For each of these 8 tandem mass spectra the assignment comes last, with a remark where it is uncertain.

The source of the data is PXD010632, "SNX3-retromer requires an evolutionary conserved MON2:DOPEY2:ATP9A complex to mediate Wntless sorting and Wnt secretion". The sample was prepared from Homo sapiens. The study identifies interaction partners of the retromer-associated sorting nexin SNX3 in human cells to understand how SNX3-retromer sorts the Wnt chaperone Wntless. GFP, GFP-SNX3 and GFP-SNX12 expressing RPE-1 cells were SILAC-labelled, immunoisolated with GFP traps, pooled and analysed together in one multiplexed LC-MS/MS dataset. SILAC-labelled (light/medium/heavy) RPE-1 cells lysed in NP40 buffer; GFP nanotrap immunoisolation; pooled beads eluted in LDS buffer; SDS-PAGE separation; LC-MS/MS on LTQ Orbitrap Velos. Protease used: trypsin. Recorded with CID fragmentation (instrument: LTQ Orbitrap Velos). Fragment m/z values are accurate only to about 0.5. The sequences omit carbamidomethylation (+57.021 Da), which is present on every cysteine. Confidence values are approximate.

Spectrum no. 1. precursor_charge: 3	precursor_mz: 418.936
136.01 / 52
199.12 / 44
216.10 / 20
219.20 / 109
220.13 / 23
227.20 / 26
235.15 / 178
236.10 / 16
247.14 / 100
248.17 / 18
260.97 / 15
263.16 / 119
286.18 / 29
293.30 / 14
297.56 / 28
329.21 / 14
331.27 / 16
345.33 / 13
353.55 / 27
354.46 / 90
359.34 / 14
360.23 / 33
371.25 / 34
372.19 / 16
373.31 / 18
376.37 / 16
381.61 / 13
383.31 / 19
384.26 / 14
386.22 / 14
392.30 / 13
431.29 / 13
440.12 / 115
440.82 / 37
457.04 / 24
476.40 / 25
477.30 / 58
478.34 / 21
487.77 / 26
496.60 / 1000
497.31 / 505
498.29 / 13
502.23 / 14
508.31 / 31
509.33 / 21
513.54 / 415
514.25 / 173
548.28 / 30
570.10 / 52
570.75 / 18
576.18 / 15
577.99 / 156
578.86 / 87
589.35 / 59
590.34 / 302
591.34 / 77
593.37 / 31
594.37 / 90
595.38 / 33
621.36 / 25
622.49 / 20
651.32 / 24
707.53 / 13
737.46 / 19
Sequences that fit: {"VYLGDIPLK[Label:2H(4)]TK[Label:2H(4)]": "confident, 99%"}
Marked peaks:
136.01  imm(Y)
235.15  a2 or y2-NH3
263.16  b2
354.46  y6++
440.12  y8++
496.60  y9++
497.31  y4
498.29  y4 iso1
548.28  b5
594.37  y5
595.38  y5 iso1

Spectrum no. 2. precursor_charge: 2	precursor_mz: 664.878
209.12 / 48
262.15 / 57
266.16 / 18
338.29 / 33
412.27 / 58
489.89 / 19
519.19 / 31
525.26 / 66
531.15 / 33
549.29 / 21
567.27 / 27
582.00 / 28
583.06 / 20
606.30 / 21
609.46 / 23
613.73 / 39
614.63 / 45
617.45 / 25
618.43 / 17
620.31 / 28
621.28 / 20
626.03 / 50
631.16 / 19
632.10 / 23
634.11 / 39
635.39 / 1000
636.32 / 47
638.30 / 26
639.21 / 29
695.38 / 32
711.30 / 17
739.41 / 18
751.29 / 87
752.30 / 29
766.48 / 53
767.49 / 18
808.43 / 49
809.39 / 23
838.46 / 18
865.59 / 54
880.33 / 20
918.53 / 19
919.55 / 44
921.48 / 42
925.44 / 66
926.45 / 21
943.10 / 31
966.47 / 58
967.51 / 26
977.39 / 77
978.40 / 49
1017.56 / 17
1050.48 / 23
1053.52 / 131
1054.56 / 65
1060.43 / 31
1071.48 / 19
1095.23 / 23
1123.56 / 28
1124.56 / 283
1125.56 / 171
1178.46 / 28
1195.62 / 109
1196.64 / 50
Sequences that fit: {"HAASTVQILGAEK[Label:2H(4)]": "leaning, 75%"}
Marked peaks:
209.12  b2
549.29  b6-H2O
567.27  b6
695.38  b7
808.43  b8
809.39  b8 iso1
921.48  b9
1178.46  b12

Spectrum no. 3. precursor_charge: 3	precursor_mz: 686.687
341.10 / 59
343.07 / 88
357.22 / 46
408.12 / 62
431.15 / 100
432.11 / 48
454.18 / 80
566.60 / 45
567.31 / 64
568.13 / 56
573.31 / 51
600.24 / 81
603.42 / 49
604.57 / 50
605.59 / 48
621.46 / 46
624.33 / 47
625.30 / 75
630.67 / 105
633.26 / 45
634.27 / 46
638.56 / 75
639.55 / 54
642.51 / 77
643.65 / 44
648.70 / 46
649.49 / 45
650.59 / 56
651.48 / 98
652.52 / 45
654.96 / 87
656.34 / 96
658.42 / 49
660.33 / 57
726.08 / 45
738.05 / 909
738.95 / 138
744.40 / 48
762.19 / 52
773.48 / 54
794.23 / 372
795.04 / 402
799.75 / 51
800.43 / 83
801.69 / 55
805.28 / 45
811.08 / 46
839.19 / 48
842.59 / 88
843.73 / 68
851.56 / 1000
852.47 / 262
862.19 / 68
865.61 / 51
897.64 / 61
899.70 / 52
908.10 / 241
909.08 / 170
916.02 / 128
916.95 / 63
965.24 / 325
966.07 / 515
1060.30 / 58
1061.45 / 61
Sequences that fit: {"GADLNLVDSLGYNALHYSK[Label:13C(6)15N(2)]": "confident, 99%"}
Marked peaks:
357.22  b4
567.31  b6-NH3
630.67  y11++
738.05  y13++
794.23  y14++
842.59  y15-H2O++
851.56  y15++
908.10  y16++
965.24  y17++

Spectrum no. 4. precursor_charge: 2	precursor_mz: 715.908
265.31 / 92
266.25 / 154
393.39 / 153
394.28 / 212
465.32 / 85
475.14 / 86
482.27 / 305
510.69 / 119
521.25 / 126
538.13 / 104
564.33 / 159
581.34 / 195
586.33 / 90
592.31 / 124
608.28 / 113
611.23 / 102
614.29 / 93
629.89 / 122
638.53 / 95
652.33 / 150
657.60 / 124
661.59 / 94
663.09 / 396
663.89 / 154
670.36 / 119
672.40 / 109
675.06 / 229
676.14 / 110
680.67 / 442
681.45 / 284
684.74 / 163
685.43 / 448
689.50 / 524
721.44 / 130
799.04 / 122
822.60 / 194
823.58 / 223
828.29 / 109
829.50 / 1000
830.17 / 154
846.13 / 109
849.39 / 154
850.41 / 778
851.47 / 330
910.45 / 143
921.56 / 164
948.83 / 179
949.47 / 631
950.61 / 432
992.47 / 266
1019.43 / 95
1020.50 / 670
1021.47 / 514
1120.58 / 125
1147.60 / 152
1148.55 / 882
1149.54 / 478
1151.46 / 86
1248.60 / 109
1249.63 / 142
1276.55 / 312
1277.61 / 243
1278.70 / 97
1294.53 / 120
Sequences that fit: {"LR[Label:13C(6)15N(4)]LQAEEVAQQK[Label:13C(6)15N(2)]": "confident, 99%"}
Marked peaks:
482.27  y4
510.69  b9++ or y9-H2O++
521.25  b4
564.33  a5
581.34  y5
592.31  b5
721.44  b6
850.41  b7
851.47  b7 iso1
910.45  y8
949.47  b8
950.61  b8 iso1
1020.50  b9
1021.47  b9 iso1
1120.58  a10
1148.55  b10
1149.54  b10 iso1
1151.46  y10
1248.60  a11
1276.55  b11
1277.61  b11 iso1

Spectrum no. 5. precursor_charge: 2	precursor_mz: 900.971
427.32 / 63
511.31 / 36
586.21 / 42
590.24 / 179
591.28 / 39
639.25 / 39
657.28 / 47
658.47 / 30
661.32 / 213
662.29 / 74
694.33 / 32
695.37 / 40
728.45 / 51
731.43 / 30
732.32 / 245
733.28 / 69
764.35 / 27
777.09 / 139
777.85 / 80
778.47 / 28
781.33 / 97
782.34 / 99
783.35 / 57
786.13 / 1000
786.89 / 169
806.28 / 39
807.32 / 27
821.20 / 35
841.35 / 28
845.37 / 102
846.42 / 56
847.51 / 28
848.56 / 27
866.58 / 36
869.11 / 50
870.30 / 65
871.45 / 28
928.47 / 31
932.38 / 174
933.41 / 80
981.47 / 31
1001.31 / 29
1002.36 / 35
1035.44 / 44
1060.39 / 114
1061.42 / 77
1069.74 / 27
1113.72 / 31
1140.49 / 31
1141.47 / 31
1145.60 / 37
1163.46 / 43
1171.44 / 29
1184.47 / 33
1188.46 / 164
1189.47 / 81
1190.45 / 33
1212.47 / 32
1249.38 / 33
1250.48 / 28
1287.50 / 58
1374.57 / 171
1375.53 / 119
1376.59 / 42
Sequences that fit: {"MVPVSVQQSLAAYNQR[Label:13C(6)15N(4)]": "confident, 99%"}
Marked peaks:
590.24  y4
591.28  y4 iso1
661.32  y5
662.29  y5 iso1
732.32  y6
733.28  y6 iso1
777.09  y14-H2O++
786.13  y14++
845.37  y7
846.42  y7 iso1
932.38  y8
933.41  y8 iso1
1060.39  y9
1061.42  y9 iso1
1140.49  b11
1171.44  y10-NH3
1188.46  y10
1189.47  y10 iso1
1287.50  y11
1374.57  y12 or b13

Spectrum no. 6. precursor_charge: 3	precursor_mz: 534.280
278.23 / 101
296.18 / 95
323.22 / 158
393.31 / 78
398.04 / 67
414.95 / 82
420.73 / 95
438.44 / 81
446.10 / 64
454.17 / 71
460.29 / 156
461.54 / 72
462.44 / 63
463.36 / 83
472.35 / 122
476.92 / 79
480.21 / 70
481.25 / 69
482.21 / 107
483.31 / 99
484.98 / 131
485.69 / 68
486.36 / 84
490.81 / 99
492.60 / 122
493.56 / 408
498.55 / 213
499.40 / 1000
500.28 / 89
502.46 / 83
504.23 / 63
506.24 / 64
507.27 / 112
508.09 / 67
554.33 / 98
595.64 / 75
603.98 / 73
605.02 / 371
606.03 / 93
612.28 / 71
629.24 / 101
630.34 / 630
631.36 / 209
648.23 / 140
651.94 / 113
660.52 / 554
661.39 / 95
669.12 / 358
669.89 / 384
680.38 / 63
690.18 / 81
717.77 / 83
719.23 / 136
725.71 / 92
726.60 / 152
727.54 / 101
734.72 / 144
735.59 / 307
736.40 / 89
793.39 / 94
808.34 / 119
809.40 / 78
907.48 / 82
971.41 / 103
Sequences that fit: {"MK[Label:2H(4)]ETAENYLGHTAK[Label:2H(4)]": "confident, 99%"}
Marked peaks:
323.22  y3
393.31  b3
454.17  y8++
460.29  y4
486.36  b8++
554.33  y10++
605.02  y11++
612.28  y6-H2O
630.34  y6
631.36  y6 iso1
669.12  y12++
735.59  y13++
793.39  y7
808.34  b7
809.40  b7 iso1
907.48  y8
971.41  b8

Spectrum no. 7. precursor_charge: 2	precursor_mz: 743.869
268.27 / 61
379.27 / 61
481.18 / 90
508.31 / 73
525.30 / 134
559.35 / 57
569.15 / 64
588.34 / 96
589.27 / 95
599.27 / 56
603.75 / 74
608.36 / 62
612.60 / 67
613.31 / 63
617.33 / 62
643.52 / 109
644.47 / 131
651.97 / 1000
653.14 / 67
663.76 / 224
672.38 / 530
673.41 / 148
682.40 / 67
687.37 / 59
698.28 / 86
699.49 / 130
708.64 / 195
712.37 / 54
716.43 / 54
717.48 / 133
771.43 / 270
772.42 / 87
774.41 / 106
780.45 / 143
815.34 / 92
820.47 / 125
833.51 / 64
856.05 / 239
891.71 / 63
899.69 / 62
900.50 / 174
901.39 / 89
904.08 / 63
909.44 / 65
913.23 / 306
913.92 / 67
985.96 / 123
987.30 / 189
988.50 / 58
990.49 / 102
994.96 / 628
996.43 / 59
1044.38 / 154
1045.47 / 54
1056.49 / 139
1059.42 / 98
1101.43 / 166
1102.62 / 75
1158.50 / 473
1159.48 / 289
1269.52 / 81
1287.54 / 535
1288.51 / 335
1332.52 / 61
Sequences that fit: {"AQEGGGSEVFQELK[Label:13C(6)15N(2)]": "confident, 99%"}
Marked peaks:
268.27  y2
379.27  y3-H2O
508.31  y4-NH3
525.30  y4
569.15  b7-H2O
644.47  y12++
672.38  y5
673.41  y5 iso1
698.28  b8-H2O
708.64  y13++
716.43  b8
771.43  y6
772.42  y6 iso1
815.34  b9
900.50  y7
901.39  y7 iso1
987.30  y8
1044.38  y9
1045.47  y9 iso1
1101.43  y10
1102.62  y10 iso1
1158.50  y11
1159.48  y11 iso1
1269.52  y12-H2O
1287.54  y12
1288.51  y12 iso1
1332.52  b13

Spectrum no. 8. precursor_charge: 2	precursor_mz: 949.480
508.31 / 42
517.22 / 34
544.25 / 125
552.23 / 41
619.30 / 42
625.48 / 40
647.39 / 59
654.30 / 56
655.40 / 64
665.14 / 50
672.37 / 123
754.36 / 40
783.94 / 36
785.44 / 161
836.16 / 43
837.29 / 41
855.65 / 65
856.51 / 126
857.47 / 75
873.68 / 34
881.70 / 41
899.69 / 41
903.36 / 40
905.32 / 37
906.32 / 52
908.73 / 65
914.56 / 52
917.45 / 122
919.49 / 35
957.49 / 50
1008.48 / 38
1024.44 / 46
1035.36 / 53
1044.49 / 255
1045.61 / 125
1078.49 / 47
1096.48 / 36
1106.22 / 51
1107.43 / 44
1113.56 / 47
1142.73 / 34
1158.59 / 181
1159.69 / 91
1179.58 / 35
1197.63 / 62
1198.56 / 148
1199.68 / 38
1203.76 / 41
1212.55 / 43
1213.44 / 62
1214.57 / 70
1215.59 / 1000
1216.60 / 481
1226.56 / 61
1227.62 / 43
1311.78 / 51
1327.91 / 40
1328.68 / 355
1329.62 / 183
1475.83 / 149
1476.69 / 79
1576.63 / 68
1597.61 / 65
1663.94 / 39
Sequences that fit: {"M[Oxidation]SSTFIGNSTAIQELFK[Label:13C(6)15N(2)]": "confident, 99%"}
Marked peaks:
544.25  y4
552.23  b5-H2O
654.30  y5-H2O
672.37  y5
785.44  y6
856.51  y7
857.47  y7 iso1
957.49  y8
1024.44  b10-H2O
1044.49  y9
1045.61  y9 iso1
1096.48  b11-NH3
1113.56  b11
1158.59  y10
1159.69  y10 iso1
1197.63  y11-H2O
1198.56  y11-NH3 or a12
1215.59  y11
1216.60  y11 iso1
1226.56  b12
1227.62  b12 iso1
1328.68  y12
1329.62  y12 iso1
1475.83  y13
1476.69  y13 iso1
1663.94  y15